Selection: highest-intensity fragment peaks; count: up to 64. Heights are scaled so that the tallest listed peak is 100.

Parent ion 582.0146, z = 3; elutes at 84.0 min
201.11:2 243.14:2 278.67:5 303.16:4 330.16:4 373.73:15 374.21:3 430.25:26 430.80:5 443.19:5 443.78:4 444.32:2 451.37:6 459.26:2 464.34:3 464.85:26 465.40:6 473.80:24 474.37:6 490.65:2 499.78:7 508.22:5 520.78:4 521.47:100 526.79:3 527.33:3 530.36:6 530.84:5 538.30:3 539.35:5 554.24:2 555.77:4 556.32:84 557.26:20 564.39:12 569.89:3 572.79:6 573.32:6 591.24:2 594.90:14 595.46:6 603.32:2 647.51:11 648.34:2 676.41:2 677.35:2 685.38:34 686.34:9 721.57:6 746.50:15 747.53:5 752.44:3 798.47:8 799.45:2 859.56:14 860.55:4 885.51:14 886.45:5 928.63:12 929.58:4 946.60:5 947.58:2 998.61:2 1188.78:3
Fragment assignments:
y2 +QR 303.16
y4 +GV 459.26
y5 +P 556.32
y5^2 278.67
y6 +E 685.38
y7 +L 798.47
y8 +S 885.51
y8^2 443.19
y9 +L 998.61
y9^2 499.78
b3 +(+304.21)-LTQ 647.51
b4 +V 746.50
b4^2 373.73
b5 +L 859.56
b5^2 430.25
b6 +S 946.60
b6^2 473.80
b7^2 +L 530.36
b8 +E 1188.78
b8^2 594.90
b11^2 +PGV 721.57
y5-H2O 538.30
y5-NH3 539.35
b6-H2O 928.63
b6-H2O^2 464.85
b7-H2O^2 521.47
y5+i 557.26
b3+i 648.34
y6+i 686.34
b4+i 747.53
y7+i 799.45
b5+i 860.55
y8+i 886.45
b6+i 947.58
Peptide: (+304.21)-LTQVLSLEPGVQR
Probability: 99%
Chemical formula: C71[13C]7H135N19[15N]2O23 | Monoisotopic mass: 1743.0215 Da | Intensity explained: 81% | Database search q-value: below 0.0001 | From protein: Alpha-mannosidase (KY5_7387, A0A291QLT5) | Species: Streptomyces formicae | Neutral mass: 1743.022 Da

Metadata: Sample origin: Streptomyces formicae. Sample conditions: material: whole-cell biomass; medium: SFM agar; time: 5 days growth. The protein sample was treated with trypsin for digestion. Data were collected with CID fragmentation on Orbitrap Eclipse. MS2 resolution: low (0.5 m/z tolerance).